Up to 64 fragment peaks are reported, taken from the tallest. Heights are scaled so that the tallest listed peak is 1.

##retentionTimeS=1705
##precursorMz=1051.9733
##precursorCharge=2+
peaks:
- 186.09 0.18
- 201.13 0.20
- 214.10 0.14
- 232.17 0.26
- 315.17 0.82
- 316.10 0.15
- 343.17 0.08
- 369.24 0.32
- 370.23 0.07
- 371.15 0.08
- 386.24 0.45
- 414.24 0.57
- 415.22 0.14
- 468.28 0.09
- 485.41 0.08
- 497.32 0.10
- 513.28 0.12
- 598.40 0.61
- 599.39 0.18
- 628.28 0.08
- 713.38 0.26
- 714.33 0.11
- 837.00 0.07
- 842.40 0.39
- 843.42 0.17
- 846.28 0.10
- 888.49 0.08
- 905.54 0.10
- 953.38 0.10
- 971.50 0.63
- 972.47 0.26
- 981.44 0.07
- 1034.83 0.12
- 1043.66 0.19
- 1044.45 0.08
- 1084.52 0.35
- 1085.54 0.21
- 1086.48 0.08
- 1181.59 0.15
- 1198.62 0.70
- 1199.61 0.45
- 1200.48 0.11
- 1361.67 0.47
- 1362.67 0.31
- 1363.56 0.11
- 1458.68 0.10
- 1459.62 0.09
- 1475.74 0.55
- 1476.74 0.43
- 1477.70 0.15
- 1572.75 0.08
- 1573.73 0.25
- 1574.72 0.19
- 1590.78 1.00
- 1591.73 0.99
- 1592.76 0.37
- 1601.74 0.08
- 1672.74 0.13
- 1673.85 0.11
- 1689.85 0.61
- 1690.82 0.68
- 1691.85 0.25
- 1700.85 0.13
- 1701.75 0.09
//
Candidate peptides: {"AENVVDNYNLEEDTQHGR": "near certain, 99%"}
Modifications: none | Chemical formula: C86H131N27O35 | Theoretical neutral mass: 2101.9301 Da | Precursor mass error: +0.9 ppm | Explained intensity: 85% | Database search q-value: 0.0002 | Measured neutral mass: 2101.932 Da
Fragment matches: 201.13 [b2], 214.10 [y2-H2O], 232.17 [y2], 315.17 [b3], 369.24 [y3], 370.23 [y3 isotope], 386.24 [a4], 414.24 [b4], 415.22 [b4 isotope], 485.41 [a5], 497.32 [y4], 513.28 [b5], 598.40 [y5], 599.39 [y5 isotope], 628.28 [b6], 713.38 [y6], 714.33 [y6 isotope], 842.40 [y7], 843.42 [y7 isotope], 888.49 [b8-NH3], 905.54 [b8], 953.38 [y8-H2O], 971.50 [y8], 972.47 [y8 isotope], 1084.52 [y9], 1085.54 [y9 isotope], 1181.59 [y10-NH3], 1198.62 [y10], 1199.61 [y10 isotope], 1361.67 [y11], 1362.67 [y11 isotope], 1458.68 [y12-NH3], 1459.62 [y12-NH3 isotope], 1475.74 [y12], 1476.74 [y12 isotope], 1572.75 [y13-H2O], 1573.73 [y13-NH3], 1574.72 [y13-NH3 isotope], 1590.78 [y13], 1591.73 [y13 isotope], 1672.74 [y14-NH3], 1673.85 [y14-NH3 isotope], 1689.85 [y14], 1690.82 [y14 isotope]

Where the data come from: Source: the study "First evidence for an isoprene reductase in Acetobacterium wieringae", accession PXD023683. Experimental condition: organism: enrichment culture (Acetobacterium wieringae and Comamonas sp.); material: cells; medium: H2/bicarbonate minimal medium; treatment: no isoprene; time: 10 days. Protease used: trypsin. Run on Orbitrap Fusion Lumos, fragmented with HCD. Fragment masses are of low resolution, good to about 0.5 m/z.